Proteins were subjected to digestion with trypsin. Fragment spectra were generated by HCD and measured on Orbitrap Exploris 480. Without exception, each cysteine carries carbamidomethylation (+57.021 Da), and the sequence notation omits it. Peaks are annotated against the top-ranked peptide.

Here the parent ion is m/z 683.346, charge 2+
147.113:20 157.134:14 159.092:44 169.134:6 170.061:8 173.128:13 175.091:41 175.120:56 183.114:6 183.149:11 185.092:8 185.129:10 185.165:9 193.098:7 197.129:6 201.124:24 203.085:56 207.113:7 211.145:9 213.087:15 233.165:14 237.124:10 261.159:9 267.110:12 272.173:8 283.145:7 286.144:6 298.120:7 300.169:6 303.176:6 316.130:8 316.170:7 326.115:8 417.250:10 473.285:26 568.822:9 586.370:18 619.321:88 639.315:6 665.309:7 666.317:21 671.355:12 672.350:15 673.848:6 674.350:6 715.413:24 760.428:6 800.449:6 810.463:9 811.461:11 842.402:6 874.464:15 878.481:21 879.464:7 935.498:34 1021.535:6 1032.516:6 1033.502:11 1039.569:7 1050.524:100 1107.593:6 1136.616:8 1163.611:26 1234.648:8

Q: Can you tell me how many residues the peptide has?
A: Length: 12 residues.

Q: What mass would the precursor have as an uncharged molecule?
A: Evaluating 2 × (m/z − 1.00728) gives 1364.677 Da.

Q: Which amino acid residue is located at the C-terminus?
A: Residue: arginine (R).

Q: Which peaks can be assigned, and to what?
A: y1 +R = 175.120 | y2 +Q = 303.176 | y4 +GI = 473.285 | y5 +I = 586.370 | y6 +E = 715.413 | y7 +Y = 878.481 | y8 +G = 935.498 | y9 +N[+0.9840] = 1050.524 | y10 +L = 1163.611 | y11 +A = 1234.648 | b2 +MA = 203.085 | b3 +L = 316.170 | y9-H2O = 1032.516 | y9-NH3 = 1033.502 | a2 = 175.091 | int AL-CO = 157.134 | int AL = 185.129

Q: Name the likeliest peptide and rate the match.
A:
1. MALN[+0.9840]GYEIGIQR	99%

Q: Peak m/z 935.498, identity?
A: At m/z 935.498 the ion is y8, which denotes the last 8 residues (GYEIGIQR), charge 1+.

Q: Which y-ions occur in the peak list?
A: y1, y2, y4, y5, y6, y7, y8, y9, y10 and y11.